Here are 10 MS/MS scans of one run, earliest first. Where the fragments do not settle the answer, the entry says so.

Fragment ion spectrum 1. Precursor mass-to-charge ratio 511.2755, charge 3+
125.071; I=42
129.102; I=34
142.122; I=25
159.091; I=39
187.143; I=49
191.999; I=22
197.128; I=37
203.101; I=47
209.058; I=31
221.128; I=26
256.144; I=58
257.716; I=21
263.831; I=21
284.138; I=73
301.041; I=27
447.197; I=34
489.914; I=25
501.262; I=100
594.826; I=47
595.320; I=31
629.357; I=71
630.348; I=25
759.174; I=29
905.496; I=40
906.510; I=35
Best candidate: LTEPWYIKPQEK 90%
Protein match: Putative NiFe hydrogenase large subunit (NITMOv2_1640, A0A088NAA0)
Identified fragments:
- 501.262: y4
- 629.357: y5
- 187.143: a2
- 594.826: y9(2+)
- 905.496: y7
- 159.091: immonium W
- 197.128: b2-18
- 129.102: y1-18

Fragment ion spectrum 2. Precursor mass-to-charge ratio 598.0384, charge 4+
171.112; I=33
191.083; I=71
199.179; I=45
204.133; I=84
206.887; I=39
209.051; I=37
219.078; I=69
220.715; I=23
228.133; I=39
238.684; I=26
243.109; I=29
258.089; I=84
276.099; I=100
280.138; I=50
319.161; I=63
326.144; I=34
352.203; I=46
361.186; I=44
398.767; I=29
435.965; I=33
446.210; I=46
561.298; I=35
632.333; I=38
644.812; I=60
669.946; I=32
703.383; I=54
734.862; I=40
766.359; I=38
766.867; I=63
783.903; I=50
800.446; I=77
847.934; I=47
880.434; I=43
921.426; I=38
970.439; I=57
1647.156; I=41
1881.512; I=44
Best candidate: MSGLGGQGAVTAAHVM[+15.9949]AMAANKDGK 45%; else MSGLGGQGAVTAAHVMAM[+15.9949]AANKDGK 45%
Protein match: Pyruvate:ferredoxin oxidoreductase gamma subunit (porC, A0A0K2G9G6)
Identified fragments for the first candidate:
- 276.099: b3
- 204.133: y2
- 258.089: b3-18
- 191.083: a2
- 219.078: b2
- 319.161: y3
- 766.867: y15(2+) iso1
- 644.812: y12(2+)
- 703.383: y7
- 280.138: internal AAH
- 446.210: b5
- 228.133: internal GLG
- 632.333: y6
- 766.359: y15(2+)
- 561.298: y5
- 171.112: internal GL
- 243.109: internal GGQ

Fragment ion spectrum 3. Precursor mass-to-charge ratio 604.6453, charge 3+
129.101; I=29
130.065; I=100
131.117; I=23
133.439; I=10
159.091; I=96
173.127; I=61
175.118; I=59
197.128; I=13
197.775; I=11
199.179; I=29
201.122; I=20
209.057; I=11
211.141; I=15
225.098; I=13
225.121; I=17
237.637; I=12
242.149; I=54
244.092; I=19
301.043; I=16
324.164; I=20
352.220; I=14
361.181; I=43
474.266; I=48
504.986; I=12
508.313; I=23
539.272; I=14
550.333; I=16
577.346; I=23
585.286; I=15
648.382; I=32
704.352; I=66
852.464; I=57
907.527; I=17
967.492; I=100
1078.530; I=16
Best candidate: LLSHVSIDGWTELGER 90%
Protein match: Acyl-[acyl-carrier-protein]--UDP-N-acetylglucosamine O-acyltransferase (lpxA, A0A0K2GG54)
Identified fragments:
- 159.091: immonium W
- 704.352: y6
- 175.118: y1
- 474.266: y4
- 361.181: y3
- 199.179: a2
- 324.164: internal SHV
- 550.333: b5
- 237.637: y4(2+)

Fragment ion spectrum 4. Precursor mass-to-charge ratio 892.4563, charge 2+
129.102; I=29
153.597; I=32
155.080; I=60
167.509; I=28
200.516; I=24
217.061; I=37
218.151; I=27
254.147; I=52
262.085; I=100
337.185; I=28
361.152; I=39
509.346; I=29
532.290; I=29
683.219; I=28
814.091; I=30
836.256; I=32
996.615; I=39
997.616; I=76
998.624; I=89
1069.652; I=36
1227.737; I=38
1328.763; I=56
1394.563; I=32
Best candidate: M[+15.9949]NVGQILETHLGWAAK 90%
Protein match: DNA-directed RNA polymerase subunit beta (rpoB, A0A0K2GAJ6)
Identified fragments:
- 262.085: b2
- 361.152: b3
- 129.102: y1-18
- 532.290: y5
- 218.151: y2

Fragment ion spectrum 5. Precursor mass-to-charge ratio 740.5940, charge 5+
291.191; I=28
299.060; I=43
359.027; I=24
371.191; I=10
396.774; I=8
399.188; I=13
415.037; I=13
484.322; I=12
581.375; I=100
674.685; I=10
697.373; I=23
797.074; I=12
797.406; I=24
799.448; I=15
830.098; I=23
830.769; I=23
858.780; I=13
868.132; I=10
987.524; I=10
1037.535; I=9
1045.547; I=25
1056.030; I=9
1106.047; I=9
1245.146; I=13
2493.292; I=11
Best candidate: KRPPMAMVNSDKGITNLHVPSDVIIDASMPPVIR 60%
Identified fragments:
- 581.375: y5
- 291.191: y5(2+)
- 1045.547: b19(2+)
- 797.406: b22(3+) iso1
- 830.098: b23(3+)
- 697.373: b19(3+)
- 799.448: y7
- 399.188: internal VPSD
- 484.322: y4
- 797.074: b22(3+)

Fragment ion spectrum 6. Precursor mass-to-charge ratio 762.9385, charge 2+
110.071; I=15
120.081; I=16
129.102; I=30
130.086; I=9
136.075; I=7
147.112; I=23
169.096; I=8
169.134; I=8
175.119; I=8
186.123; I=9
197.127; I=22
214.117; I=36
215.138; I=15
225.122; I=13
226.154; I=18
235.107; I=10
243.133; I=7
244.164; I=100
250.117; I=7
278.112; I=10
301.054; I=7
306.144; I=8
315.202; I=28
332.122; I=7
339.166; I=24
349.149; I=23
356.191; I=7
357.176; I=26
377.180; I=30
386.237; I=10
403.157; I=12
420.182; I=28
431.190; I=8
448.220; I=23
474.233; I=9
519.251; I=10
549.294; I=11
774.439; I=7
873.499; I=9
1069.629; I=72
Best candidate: ELNVPVVALSQLSR 90%
Protein match: Replicative DNA helicase (dnaC, A0A0K2GGT0)
Identified fragments:
- 1069.629: y10
- 357.176: b3
- 339.166: b3-18
- 215.138: a2
- 225.122: b2-18
- 873.499: y8
- 175.119: y1
- 774.439: y7
- 243.133: b2

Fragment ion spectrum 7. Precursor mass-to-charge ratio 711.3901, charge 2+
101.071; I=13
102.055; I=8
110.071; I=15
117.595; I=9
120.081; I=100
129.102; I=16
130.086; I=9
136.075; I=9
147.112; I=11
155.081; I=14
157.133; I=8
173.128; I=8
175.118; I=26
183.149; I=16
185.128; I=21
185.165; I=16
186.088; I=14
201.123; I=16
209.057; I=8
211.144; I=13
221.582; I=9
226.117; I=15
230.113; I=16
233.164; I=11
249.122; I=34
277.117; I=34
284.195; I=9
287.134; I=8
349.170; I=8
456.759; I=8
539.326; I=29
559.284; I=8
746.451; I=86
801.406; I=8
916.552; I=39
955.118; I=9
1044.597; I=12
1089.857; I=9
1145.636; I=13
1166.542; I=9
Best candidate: FETQGLPIFLTR 90%
Protein match: nicotinamidase (pncA, A0A0K2GGY0)
Identified fragments:
- 120.081: immonium F
- 746.451: y6
- 916.552: y8
- 249.122: a2
- 277.117: b2
- 175.118: y1
- 183.149: internal LP-28
- 230.113: internal TQ
- 186.088: internal QG
- 101.071: immonium Q
- 211.144: internal LP
- 287.134: internal TQG
- 102.055: immonium E

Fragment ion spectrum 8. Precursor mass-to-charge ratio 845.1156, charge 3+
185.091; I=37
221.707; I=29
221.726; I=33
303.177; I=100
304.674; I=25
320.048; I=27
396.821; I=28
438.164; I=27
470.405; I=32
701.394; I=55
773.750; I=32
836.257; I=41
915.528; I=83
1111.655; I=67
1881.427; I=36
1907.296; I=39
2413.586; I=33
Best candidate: SPTFPIHAALQDGSPVTLVLADQR 60%
Identified fragments:
- 303.177: y2
- 915.528: y8
- 1111.655: y10
- 701.394: y6
- 185.091: b2

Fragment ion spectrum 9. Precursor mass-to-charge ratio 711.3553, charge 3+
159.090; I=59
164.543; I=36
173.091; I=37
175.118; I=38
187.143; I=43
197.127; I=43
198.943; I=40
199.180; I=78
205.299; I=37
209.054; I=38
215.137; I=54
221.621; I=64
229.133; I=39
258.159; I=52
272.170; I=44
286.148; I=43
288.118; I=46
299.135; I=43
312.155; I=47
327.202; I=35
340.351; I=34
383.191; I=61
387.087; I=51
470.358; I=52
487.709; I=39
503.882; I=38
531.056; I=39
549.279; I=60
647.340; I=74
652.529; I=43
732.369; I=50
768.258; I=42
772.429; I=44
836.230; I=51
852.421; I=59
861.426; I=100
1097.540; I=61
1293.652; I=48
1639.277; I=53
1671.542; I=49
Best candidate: ASGTLFFDPVHVEAMNLAGR 90%
Protein match: Uncharacterized protein (NITMOv2_2508, A0A0K2GDA0)
Identified fragments:
- 861.426: y8
- 647.340: y12(2+)
- 1097.540: y10
- 549.279: y10(2+)
- 732.369: y7
- 1293.652: y12
- 312.155: internal DPV
- 299.135: b4-18
- 286.148: y3-17
- 175.118: y1

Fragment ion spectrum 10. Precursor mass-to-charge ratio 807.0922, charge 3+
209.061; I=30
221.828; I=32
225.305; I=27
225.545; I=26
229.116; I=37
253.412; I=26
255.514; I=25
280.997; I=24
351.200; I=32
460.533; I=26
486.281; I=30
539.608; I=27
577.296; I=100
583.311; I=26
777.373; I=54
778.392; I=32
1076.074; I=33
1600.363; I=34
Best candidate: LDVAGGPPHSLILMQLAEPEGFK 60%
Identified fragments:
- 577.296: y5
- 777.373: y7
- 229.116: b2
- 351.200: y3

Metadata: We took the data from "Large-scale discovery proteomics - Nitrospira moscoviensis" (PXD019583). The specimen is from Nitrospira moscoviensis. Digestion was done with trypsin. Measurements were performed with Q Exactive as the instrument.